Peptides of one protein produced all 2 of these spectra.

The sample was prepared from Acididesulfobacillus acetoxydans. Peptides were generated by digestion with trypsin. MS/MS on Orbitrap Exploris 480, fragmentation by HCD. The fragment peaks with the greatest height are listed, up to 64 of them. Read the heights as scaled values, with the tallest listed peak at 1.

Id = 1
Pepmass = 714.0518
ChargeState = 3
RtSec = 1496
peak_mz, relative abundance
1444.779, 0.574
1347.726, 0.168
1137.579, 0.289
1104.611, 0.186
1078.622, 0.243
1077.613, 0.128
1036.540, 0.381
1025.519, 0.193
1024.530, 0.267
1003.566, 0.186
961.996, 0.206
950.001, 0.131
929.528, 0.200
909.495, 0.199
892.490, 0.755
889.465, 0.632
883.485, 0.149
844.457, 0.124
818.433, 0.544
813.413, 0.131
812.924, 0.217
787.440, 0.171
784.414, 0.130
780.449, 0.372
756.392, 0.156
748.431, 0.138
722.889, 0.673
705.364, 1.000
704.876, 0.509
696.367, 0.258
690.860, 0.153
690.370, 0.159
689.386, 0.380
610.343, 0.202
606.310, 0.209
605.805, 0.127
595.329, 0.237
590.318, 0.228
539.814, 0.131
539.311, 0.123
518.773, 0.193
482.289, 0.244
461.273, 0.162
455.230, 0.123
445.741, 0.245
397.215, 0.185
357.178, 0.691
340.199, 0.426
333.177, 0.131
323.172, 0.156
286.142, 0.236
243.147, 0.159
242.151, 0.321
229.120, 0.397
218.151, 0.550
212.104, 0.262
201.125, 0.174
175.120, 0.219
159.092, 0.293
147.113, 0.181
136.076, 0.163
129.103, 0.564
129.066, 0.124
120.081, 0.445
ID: AGLDPNKPPLTFAEVEKDAK (0.99)
Interpreted peaks: {"y1": 147.113, "y2": 218.151, "y3": 333.177, "y4": 461.273, "y5": 590.318, "y6": 689.386, "y7": 818.433, "y8": 889.465, "y9": 1036.540, "y9++": 518.773, "y10": 1137.579, "y12": 1347.726, "y13": 1444.779, "y13++": 722.889, "y16++": 892.490, "y17++": 950.001, "y19+++": 690.370, "b2": 129.066, "b3": 242.151, "b4": 357.178, "b7": 696.367, "b8++": 397.215, "b9++": 445.741, "b10": 1003.566, "b11": 1104.611, "b18++": 961.996, "y1-H2O": 129.103, "y2-NH3": 201.125, "y16-H2O++": 883.485, "PN internal": 212.104, "LD internal": 229.120, "NK internal": 243.147, "GLD internal": 286.142, "PNK internal": 340.199, "DPNK internal": 455.230, "F immonium": 120.081}

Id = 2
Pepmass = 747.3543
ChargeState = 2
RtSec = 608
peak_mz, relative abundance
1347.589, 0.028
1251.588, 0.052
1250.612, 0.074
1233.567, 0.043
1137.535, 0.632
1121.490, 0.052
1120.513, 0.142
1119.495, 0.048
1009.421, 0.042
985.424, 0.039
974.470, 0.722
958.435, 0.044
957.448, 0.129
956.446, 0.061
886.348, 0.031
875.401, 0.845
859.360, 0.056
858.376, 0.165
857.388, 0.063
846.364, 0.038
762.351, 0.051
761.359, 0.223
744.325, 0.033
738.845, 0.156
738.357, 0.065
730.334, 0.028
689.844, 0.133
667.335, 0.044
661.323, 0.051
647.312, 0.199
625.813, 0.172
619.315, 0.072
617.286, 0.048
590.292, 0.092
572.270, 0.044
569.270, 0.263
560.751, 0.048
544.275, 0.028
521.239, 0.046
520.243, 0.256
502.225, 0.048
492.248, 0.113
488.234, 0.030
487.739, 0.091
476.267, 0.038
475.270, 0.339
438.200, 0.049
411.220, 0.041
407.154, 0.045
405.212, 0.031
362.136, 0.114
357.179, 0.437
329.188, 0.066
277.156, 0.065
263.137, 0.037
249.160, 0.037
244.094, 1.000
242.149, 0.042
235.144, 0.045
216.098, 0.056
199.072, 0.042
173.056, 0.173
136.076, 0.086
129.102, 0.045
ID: DGALYVNNGN[+0.9840]GRDK (0.98)
Interpreted peaks: {"y4": 475.270, "y5": 590.292, "y6": 647.312, "y7": 761.359, "y8": 875.401, "y8++": 438.200, "y9": 974.470, "y9++": 487.739, "y10": 1137.535, "y10++": 569.270, "y11": 1250.612, "y11++": 625.813, "y13++": 689.844, "b2": 173.056, "b3": 244.094, "b4": 357.179, "b5": 520.243, "b6": 619.315, "b13": 1347.589, "y1-H2O": 129.102, "y7-NH3": 744.325, "y8-H2O": 857.388, "y8-NH3": 858.376, "y9-NH3": 957.448, "y10-NH3": 1120.513, "y10-NH3++": 560.751, "a3": 216.098, "a5": 492.248, "p-H2O++": 738.357, "p-NH3++": 738.845, "GAL internal": 242.149, "LY-CO internal": 249.160, "LY internal": 277.156, "GALY internal": 405.212, "Y immonium": 136.076}

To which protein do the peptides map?
Bacterial extracellular solute-binding protein (DEACI_1310, A0A8S0XVX2).

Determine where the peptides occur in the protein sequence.
AGLDPNKPPLTFAEVEKDAK (166-185), DGALYVNNGNGRDK (215-228).

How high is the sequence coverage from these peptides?
34 of the 450 residues, or 8%.